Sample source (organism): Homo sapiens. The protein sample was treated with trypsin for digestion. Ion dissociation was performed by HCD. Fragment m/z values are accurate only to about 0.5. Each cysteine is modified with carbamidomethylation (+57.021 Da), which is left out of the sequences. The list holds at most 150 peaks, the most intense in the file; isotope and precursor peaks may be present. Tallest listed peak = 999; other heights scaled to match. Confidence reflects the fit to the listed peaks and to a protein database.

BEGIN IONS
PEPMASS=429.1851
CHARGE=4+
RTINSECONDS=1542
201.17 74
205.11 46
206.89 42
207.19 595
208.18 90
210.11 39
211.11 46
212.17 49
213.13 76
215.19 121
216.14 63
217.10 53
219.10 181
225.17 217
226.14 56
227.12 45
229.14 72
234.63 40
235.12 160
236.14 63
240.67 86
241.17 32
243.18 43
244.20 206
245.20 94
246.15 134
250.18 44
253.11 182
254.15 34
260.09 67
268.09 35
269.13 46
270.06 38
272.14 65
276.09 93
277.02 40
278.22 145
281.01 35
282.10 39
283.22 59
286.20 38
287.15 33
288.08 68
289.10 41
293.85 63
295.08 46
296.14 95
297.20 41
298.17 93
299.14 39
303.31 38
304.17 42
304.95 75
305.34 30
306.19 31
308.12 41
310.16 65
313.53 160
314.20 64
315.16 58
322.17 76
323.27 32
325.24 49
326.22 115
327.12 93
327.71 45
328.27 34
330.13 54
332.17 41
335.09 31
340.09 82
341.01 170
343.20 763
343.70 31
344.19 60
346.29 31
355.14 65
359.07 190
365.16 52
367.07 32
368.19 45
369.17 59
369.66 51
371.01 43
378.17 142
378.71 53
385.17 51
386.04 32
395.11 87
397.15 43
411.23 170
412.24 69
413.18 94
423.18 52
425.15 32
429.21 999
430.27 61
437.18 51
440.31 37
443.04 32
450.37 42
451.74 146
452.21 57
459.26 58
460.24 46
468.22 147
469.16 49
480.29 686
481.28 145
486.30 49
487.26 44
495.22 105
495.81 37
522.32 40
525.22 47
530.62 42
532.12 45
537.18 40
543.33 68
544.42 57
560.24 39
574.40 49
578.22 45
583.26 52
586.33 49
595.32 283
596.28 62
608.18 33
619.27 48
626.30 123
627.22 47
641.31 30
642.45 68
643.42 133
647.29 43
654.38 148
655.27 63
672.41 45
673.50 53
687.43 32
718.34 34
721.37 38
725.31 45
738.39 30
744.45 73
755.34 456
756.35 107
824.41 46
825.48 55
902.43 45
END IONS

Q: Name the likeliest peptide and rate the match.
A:
#1 ASHDGWASFCDHPAR (confidence 99%)

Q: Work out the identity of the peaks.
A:
229.14 → y2-NH3+
240.67 → y4++
246.15 → y2+
296.14 → b3+
326.22 → y3-NH3+
343.20 → y3+
411.23 → b4+
451.74 → y7++
468.22 → b5+
469.16 → b5+ 13C
480.29 → y4+
481.28 → y4+ 13C
495.22 → y8++
595.32 → y5+
596.28 → y5+ 13C
626.30 → a6+
654.38 → b6+
655.27 → b6+ 13C
725.31 → b7+
755.34 → y6+
756.35 → y6+ 13C
902.43 → y7+

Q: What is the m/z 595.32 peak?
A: The identity of the m/z 595.32 peak is y5+: the last 5 residues (DHPAR), charge 1+.

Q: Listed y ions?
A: y2, y3, y4, y5, y6, y7 and y8.

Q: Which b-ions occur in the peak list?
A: b3, b4, b5, b6 and b7.